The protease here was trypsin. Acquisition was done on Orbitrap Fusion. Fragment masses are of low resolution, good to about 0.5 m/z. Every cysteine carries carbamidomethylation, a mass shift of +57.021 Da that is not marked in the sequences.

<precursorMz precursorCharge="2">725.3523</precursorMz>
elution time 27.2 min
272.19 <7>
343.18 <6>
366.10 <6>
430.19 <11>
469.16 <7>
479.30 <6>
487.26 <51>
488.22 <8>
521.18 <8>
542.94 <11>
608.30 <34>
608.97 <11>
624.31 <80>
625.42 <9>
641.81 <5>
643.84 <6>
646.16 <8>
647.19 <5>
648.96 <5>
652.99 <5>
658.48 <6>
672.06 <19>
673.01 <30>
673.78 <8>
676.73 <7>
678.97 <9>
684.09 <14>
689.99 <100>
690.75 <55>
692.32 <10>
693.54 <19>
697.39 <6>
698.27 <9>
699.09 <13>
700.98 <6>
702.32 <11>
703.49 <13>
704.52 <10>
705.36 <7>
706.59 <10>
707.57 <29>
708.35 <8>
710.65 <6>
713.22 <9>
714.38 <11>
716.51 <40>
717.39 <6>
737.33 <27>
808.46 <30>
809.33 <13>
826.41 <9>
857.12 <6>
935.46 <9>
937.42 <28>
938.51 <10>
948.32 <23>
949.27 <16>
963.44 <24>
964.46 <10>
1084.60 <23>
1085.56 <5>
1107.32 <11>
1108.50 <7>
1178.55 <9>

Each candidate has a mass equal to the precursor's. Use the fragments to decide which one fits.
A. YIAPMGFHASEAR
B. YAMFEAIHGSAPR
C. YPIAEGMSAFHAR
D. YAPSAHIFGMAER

B, sequence YAMFEAIHGSAPR. b and y ions with a match: 1 for A, 20 for B, 1 for C and 3 for D.

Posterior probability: 0.99
Explained peaks:
| m/z | ion |
|---|---|
| 272.19 | y2 +PR |
| 343.18 | y3 +A |
| 430.19 | y4 +S |
| 487.26 | y5 +G |
| 624.31 | y6 +H |
| 737.33 | y7 +I |
| 808.46 | y8 +A |
| 937.42 | y9 +E |
| 1084.60 | y10 +F |
| 542.94 | y10²⁺ |
| 608.30 | y11²⁺ +M |
| 643.84 | y12²⁺ +A |
| 366.10 | b3 +YAM |
| 713.22 | b6 +FEA |
| 826.41 | b7 +I |
| 963.44 | b8 +H |
| 1178.55 | b11 +GSA |
| 935.46 | a8 |
| 716.51 | p-H2O²⁺ |
| 488.22 | y5 isotope |
| 625.42 | y6 isotope |
| 809.33 | y8 isotope |
| 938.51 | y9 isotope |
| 964.46 | b8 isotope |
| 1085.56 | y10 isotope |